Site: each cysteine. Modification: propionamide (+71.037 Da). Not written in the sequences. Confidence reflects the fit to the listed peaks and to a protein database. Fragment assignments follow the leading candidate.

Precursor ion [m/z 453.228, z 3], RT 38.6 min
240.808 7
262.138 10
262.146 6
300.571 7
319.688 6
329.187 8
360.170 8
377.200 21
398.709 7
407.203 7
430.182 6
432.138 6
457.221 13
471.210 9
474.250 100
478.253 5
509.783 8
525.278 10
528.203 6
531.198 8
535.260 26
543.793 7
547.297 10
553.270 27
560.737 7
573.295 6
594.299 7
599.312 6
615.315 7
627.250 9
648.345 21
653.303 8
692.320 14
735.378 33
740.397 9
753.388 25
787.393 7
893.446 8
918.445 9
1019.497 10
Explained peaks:
| m/z | ion |
|---|---|
| 377.200 | y3+ +AMR |
| 474.250 | y4+ +P |
| 692.320 | y6+ +SM |
| 329.187 | b3+ +SIQ |
| 553.270 | b5+ +HS |
| 753.388 | b7+ +IS |
| 360.170 | y3-NH3+ |
| 457.221 | y4-NH3+ |
| 787.393 | y7-H2O+ |
| 535.260 | b5-H2O+ |
| 648.345 | b6-H2O+ |
| 735.378 | b7-H2O+ |
| 525.278 | a5+ |
Top hit: SIQHSISMPAMR (confidence 0.99)
Modified residues: none
Molecular formula: C56H96N18O17S2
Calculated mass: 1356.6642 Da
Share of listed intensity explained: 61%
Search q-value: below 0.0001
Observed mass: 1356.662 Da
Order not shown by the fragments: S1-Q3, H4-S5, A10-R12

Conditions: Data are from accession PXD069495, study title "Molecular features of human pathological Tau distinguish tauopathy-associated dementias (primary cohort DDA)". Organism(s): Homo sapiens. Digestion was done with trypsin. For these measurements the instrument was timsTOF Pro.